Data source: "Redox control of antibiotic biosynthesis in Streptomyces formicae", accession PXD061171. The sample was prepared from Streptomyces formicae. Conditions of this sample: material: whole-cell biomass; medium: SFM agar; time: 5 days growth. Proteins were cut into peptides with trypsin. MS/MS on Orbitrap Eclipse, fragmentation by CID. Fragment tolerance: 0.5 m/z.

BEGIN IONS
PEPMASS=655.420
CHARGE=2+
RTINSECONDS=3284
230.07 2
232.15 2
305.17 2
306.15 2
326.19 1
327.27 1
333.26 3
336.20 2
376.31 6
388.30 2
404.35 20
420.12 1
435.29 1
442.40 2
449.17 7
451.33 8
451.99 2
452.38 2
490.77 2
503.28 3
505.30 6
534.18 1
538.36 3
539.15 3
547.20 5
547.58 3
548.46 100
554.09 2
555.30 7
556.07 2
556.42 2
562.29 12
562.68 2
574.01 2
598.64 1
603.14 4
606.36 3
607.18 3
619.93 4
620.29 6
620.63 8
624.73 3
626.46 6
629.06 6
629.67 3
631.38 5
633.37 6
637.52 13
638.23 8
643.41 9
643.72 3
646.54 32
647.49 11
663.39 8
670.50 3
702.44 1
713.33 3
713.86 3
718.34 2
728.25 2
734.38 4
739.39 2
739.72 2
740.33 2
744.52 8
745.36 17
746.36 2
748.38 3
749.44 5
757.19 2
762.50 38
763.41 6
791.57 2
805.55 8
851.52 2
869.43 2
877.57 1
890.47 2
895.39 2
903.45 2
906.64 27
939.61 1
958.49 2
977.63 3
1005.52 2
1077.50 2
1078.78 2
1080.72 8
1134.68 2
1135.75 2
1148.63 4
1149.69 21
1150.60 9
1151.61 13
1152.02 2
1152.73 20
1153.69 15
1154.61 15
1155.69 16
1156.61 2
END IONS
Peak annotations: 451.33 -> y1 +K[TMTpro] | 548.46 -> y2 +P | 647.49 -> y3 +V | 805.55 -> y5 +GT | 906.64 -> y6 +T | 404.35 -> b1 +[TMTpro]-V | 505.30 -> b2 +T | 562.29 -> b3 +G | 663.39 -> b4 +T | 762.50 -> b5 +V | 744.52 -> b5-H2O | 376.31 -> a1 | 646.54 -> parent-H2O^2 | 763.41 -> b5+i
Candidates, best first:
  [TMTpro]-VTGTVPK[TMTpro] (confident, 99%)
Formula: C47[13C]14H106N10[15N]4O16 | Calculated monoisotopic mass: 1308.8262 Da | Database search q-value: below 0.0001 | From protein: Alpha-mannosidase (KY5_7387, A0A291QLT5) | Protein positions: 73-79 | Measured neutral mass: 1308.825 Da | Stretches of unproven order: none